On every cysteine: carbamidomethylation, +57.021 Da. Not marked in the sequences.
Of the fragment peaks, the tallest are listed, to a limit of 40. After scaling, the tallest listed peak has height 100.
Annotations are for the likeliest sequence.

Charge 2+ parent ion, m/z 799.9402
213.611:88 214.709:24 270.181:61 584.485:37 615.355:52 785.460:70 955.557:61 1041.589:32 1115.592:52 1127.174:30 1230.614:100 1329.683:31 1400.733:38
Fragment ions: 615.355 y5, 785.460 y6, 955.557 y8, 1115.592 y9, 1230.614 y10, 1329.683 y11, 1400.733 y12, 270.181 b3
Top hit: VVAVDCGIK(ac)NNVIR (99%)
Modified residues: acetylation on K9
Mass error: +3.0 ppm
Intensity explained: 69%
Backbone bonds with an ion: 7 of 13
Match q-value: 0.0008
Species: Homo sapiens
Precursor neutral mass: 1597.866 Da
Stretches of unproven order: G7-I8, N10-R14

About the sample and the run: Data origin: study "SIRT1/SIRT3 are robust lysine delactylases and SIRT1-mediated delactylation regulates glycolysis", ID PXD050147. This sample is of Homo sapiens origin. Recorded for this sample: strain: HepG2; material: cells; health: hepatoblastoma; genotype: wild type; extract: lysine acetylation peptide enrichment (pan anti-Kac). The digesting enzyme was trypsin. Instrument used: Q Exactive HF. Fragmentation used: HCD.